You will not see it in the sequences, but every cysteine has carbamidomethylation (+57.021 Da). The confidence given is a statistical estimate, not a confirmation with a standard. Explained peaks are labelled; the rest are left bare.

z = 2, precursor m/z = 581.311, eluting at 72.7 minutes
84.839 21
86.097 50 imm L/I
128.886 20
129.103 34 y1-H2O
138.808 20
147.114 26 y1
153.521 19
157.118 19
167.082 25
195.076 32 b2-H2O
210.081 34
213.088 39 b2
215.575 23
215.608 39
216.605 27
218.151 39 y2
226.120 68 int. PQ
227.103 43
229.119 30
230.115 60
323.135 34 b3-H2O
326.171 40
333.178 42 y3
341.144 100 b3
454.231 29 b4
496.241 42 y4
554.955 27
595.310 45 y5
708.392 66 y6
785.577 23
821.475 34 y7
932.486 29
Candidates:
#1 [Formyl]-SPQLLVYDAK, 0.80
#2 S[Formyl]PQLLVYDAK, 0.10
Protein match: Ig kappa chain V-V region MOPC 149 (P01636); Organism: Mus musculus; Precursor neutral mass: 1160.607 Da

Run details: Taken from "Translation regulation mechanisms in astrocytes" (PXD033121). The material is from Mus musculus. Digestion of the proteins employed trypsin. Acquired on Q Exactive HF with HCD.